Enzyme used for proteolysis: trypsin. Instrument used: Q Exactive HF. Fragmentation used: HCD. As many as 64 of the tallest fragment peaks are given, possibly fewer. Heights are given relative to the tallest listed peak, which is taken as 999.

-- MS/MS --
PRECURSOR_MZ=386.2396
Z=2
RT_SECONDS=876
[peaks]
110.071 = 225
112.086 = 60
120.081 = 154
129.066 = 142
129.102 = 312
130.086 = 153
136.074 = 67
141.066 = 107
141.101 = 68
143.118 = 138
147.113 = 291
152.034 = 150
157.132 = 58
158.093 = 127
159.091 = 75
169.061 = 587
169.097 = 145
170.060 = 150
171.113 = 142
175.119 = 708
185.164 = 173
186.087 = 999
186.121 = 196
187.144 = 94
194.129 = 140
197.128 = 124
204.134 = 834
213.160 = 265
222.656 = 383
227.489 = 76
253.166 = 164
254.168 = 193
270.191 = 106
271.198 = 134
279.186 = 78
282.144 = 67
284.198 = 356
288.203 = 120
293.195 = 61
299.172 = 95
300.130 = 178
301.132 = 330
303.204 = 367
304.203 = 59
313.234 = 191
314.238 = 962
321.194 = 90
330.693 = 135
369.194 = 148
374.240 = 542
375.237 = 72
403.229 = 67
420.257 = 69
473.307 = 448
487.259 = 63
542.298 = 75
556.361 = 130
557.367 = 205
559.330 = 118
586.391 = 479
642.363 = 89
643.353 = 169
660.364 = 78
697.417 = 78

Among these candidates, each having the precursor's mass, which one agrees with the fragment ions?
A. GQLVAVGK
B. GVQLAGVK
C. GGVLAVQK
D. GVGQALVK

A; GQLVAVGK.

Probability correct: 0.99
Fragment ions:
186.087 → b2+
204.134 → y2+
169.061 → b2-NH3+
374.240 → y4+
586.391 → y6+
473.307 → y5+
303.204 → y3+
284.198 → internal LVA
129.102 → y1-H2O+
147.113 → y1+
130.086 → y1-NH3+
158.093 → a2+
299.172 → b3+
697.417 → y7-NH3+
282.144 → b3-NH3+